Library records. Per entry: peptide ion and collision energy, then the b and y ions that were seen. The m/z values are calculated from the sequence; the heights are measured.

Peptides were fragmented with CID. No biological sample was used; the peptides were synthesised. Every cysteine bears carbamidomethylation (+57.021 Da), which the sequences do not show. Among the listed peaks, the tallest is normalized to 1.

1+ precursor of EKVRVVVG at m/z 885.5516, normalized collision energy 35
- 357.21[0.050] = b3
- 513.31[0.280] = b4
- 529.35[0.090] = y5
- 612.38[0.130] = b5
- 628.41[0.100] = y6
- 711.45[0.210] = b6
- 756.51[1.000] = y7
- 810.52[0.730] = b7

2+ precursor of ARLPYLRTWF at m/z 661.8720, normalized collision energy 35
- 228.15[0.244] = b2
- 341.23[0.122] = b3
- 352.17[0.049] = y2
- 435.77[0.390] = b7^2
- 486.29[0.171] = b8^2
- 491.76[0.171] = y7^2
- 548.30[0.146] = y8^2
- 579.33[0.366] = b9^2
- 601.35[0.146] = b5
- 609.31[0.122] = y4
- 626.35[0.073] = y9^2
- 714.43[0.219] = b6
- 722.40[0.146] = y5
- 885.46[0.122] = y6
- 982.51[1.000] = y7
- 1095.60[0.585] = y8

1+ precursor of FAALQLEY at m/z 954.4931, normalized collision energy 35
- 290.15[0.040] = b3
- 403.23[0.110] = b4
- 531.29[0.200] = b5
- 552.27[0.130] = y4
- 644.38[0.470] = b6
- 665.35[0.060] = y5
- 736.39[0.060] = y6
- 773.42[1.000] = b7

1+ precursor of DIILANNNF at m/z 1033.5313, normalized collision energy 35
- 342.20[0.070] = b3
- 394.17[0.030] = y3
- 455.29[0.240] = b4
- 508.22[0.300] = y4
- 526.32[0.230] = b5
- 579.25[0.540] = y5
- 640.37[0.240] = b6
- 692.34[1.000] = y6
- 754.41[0.380] = b7
- 805.42[0.580] = y7
- 868.45[0.900] = b8
- 918.50[0.020] = y8

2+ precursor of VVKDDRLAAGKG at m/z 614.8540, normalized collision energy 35
- 199.14[0.020] = b2
- 204.13[0.020] = y2
- 261.16[0.060] = y3
- 332.19[0.060] = y4
- 357.20[0.010] = b6^2
- 403.23[0.030] = y5
- 413.74[0.020] = b7^2
- 442.27[0.150] = b4
- 451.74[0.010] = y9^2
- 484.78[0.060] = b9^2
- 513.29[0.030] = b10^2
- 516.31[0.630] = y6
- 557.29[0.140] = b5
- 565.32[0.220] = y11^2
- 577.34[1.000] = b11^2
- 672.42[0.170] = y7
- 713.39[0.040] = b6
- 787.44[0.250] = y8
- 826.48[0.080] = b7
- 897.52[0.180] = b8
- 902.47[0.230] = y9
- 968.55[0.170] = b9
- 1025.57[0.130] = b10
- 1030.56[0.120] = y10

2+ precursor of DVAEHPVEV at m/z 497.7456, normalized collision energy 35
- 215.10[0.280] = b2
- 247.13[0.050] = y2
- 286.14[0.060] = b3
- 325.15[0.020] = b6^2
- 355.18[0.020] = y6^2
- 374.68[0.030] = b7^2
- 390.70[0.040] = y7^2
- 415.18[0.060] = b4
- 439.21[0.430] = b8^2
- 440.23[0.190] = y8^2
- 443.25[0.060] = y4
- 552.24[0.080] = b5
- 580.31[0.090] = y5
- 649.29[0.010] = b6
- 709.35[0.130] = y6
- 748.36[0.300] = b7
- 780.39[1.000] = y7
- 877.41[0.650] = b8
- 879.46[0.020] = y8

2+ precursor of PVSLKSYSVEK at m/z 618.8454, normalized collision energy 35
- 197.13[0.100] = b2
- 276.16[0.070] = y2
- 284.16[0.140] = b3
- 375.22[0.040] = y3
- 397.24[0.120] = b4
- 420.73[0.040] = y7^2
- 462.26[0.110] = y4
- 477.27[0.010] = y8^2
- 520.78[1.000] = y9^2
- 525.34[0.180] = b5
- 545.79[0.040] = b10^2
- 570.32[0.330] = y10^2
- 612.37[0.050] = b6
- 625.32[0.090] = y5
- 712.35[0.760] = y6
- 775.43[0.050] = b7
- 840.45[0.530] = y7
- 862.47[0.030] = b8
- 953.53[0.160] = y8
- 961.54[0.200] = b9
- 1040.56[1.000] = y9
- 1090.58[0.290] = b10
- 1139.63[0.060] = y10

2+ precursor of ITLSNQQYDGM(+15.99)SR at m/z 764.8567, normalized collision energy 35
- 262.15[0.070] = y2
- 409.19[0.050] = y3
- 415.26[0.040] = b4
- 466.21[0.260] = y4
- 529.30[0.050] = b5
- 557.73[0.070] = y9^2
- 581.23[0.430] = y5
- 601.25[0.130] = y10^2
- 657.79[1.000] = y11^2
- 708.31[0.260] = y12^2
- 744.30[0.410] = y6
- 785.42[0.080] = b7
- 872.36[0.450] = y7
- 948.48[0.070] = b8
- 1000.42[0.240] = y8
- 1063.51[0.180] = b9
- 1114.46[0.300] = y9
- 1120.53[0.020] = b10
- 1201.49[0.390] = y10
- 1267.56[0.060] = b11
- 1314.57[0.110] = y11
- 1354.59[0.010] = b12

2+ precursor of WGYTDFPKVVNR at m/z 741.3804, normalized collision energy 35
- 244.11[0.060] = b2
- 289.16[0.050] = y2
- 356.73[0.020] = y6^2
- 388.23[0.180] = y3
- 407.17[0.090] = b3
- 430.26[0.040] = y7^2
- 487.30[0.170] = y4
- 487.77[0.040] = y8^2
- 508.22[0.020] = b4
- 538.30[0.240] = y9^2
- 615.39[0.060] = y5
- 619.83[0.460] = y10^2
- 623.25[0.210] = b5
- 648.34[0.350] = y11^2
- 712.45[1.000] = y6
- 770.31[0.090] = b6
- 859.51[0.720] = y7
- 974.54[0.350] = y8
- 995.46[0.030] = b8
- 1075.59[0.290] = y9
- 1094.53[0.100] = b9
- 1193.60[0.070] = b10
- 1238.65[0.040] = y10
- 1295.67[0.020] = y11
- 1307.64[0.050] = b11

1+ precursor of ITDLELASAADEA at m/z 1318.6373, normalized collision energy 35
- 563.23[0.010] = y6
- 572.29[0.040] = b5
- 634.27[0.040] = y7
- 685.38[0.060] = b6
- 747.35[0.030] = y8
- 756.41[0.270] = b7
- 843.45[0.090] = b8
- 876.39[0.030] = y9
- 914.48[0.400] = b9
- 985.52[0.460] = b10
- 989.48[0.020] = y10
- 1100.55[0.330] = b11
- 1104.51[0.010] = y11
- 1229.59[1.000] = b12

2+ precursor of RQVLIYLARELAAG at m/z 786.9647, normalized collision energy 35
- 285.17[0.050] = b2
- 384.24[0.080] = b3
- 443.78[0.060] = b7^2
- 460.24[0.010] = y5
- 479.30[0.070] = b8^2
- 482.27[0.020] = y9^2
- 497.32[0.160] = b4
- 557.35[0.390] = b9^2
- 595.35[0.030] = y11^2
- 610.40[0.600] = b5
- 616.34[0.260] = y6
- 621.87[0.360] = b10^2
- 644.88[0.020] = y12^2
- 678.41[0.370] = b11^2
- 687.38[0.270] = y7
- 708.91[0.030] = y13^2
- 713.93[0.400] = b12^2
- 749.45[1.000] = b13^2
- 773.47[0.330] = b6
- 800.46[0.170] = y8
- 886.55[0.520] = b7
- 957.59[0.460] = b8
- 963.53[0.460] = y9
- 1076.61[0.340] = y10
- 1113.69[0.020] = b9
- 1189.69[0.380] = y11
- 1288.76[0.420] = y12
- 1416.82[0.780] = y13
- 1426.85[0.020] = b12

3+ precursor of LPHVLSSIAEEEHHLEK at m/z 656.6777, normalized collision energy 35
- 526.30[0.143] = y4
- 704.84[0.143] = y12^2
- 761.38[1.000] = y13^2
- 810.92[0.714] = y14^2
- 879.44[1.000] = y15^2
- 911.46[0.286] = b16^2

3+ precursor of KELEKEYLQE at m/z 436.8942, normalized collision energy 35
- 129.58[0.033] = b2^2
- 148.06[0.217] = y1
- 258.14[0.017] = b2
- 276.12[0.017] = y2
- 371.23[0.033] = b3
- 379.21[0.050] = b6^2
- 389.20[0.017] = y3
- 460.74[0.083] = b7^2
- 500.27[0.033] = b4
- 517.28[0.300] = b8^2
- 581.31[1.000] = b9^2
- 590.79[0.033] = y9^2